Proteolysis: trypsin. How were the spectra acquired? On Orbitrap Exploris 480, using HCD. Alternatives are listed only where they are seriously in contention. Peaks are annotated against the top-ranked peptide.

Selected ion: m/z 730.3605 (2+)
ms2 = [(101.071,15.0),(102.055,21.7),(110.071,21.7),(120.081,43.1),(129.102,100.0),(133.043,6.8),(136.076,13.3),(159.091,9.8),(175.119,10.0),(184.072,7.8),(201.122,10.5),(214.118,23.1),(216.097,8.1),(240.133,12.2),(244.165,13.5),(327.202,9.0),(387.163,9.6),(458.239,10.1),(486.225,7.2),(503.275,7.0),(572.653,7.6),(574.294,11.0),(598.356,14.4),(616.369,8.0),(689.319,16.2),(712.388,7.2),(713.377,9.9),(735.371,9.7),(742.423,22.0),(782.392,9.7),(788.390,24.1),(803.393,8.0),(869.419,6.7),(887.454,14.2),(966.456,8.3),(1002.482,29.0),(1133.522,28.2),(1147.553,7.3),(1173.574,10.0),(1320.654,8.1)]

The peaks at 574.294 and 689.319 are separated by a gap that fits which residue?
Delta = 115.025; match: aspartate (D) (residue mass 115.027).

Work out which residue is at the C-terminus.
Arginine (R)

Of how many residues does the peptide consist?
It contains 14 residues.

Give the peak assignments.
- 101.071: immonium Q
- 102.055: immonium E
- 175.119: y1
- 214.118: b3
- 327.202: b4
- 458.239: b5
- 486.225: y4-NH3
- 574.294: y5
- 689.319: y6
- 788.390: y7
- 887.454: y8
- 1002.482: y9
- 1133.522: y10

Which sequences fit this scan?
GGVIMDVVDAEQAR (99%)

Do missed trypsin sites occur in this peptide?
Zero.

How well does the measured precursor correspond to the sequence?
Expected m/z 730.3641; deviation -5.0 ppm.

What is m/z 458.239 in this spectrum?
The m/z 458.239 peak is b5, meaning the first 5 residues (GGVIM), charge 1+.